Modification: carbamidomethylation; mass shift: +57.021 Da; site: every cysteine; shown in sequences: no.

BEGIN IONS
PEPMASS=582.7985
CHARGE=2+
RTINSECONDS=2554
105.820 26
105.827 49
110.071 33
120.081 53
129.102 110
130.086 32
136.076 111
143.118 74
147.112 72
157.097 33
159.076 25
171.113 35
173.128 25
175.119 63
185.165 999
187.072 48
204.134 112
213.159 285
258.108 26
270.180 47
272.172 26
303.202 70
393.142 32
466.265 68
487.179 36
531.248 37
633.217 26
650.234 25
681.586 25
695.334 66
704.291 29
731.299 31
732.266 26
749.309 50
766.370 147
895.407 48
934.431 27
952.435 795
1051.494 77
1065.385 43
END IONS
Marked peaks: 129.102: y1-H2O, 130.086: y1-NH3, 136.076: imm. Y, 147.112: y1, 157.097: int. VG, 159.076: int. GE-CO, 185.165: a2, 187.072: int. GE, 204.134: y2, 213.159: b2, 258.108: int. GEA, 270.180: b3, 303.202: y3, 393.142: int. NDY, 466.265: y4, 695.334: y6, 766.370: y7, 895.407: y8, 934.431: y9-H2O, 952.435: y9, 1051.494: y10
Assignment: LVGEANDYVGK
Certainty: 99%
Modified residues: none | Calculated monoisotopic mass: 1163.5823 Da | Error: +0.2 ppm | Share of listed intensity explained: 82% | Backbone bonds with an ion: 9 of 10 | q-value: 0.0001 | From protein: glutamate synthase (ferredoxin) (AXG93_3217s1470, A0A176VWF3) | Protein positions: 1445-1455 | Taxon: Marchantia polymorpha | Observed mass: 1163.582 Da

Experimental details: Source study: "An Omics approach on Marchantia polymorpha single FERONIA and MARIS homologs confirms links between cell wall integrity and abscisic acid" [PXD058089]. Sample origin: Marchantia polymorpha. The sample: run type: fraction series; material: thallus with rhizoids; pooled conditions: Tak-1, Tak-2, Mpfer-1, Mpmri-1; extract: strong cation exchange fractionation; fraction: SCX fraction 7. Enzymatic digestion was performed using trypsin. The spectra come from Q Exactive Plus, and fragmentation was by HCD.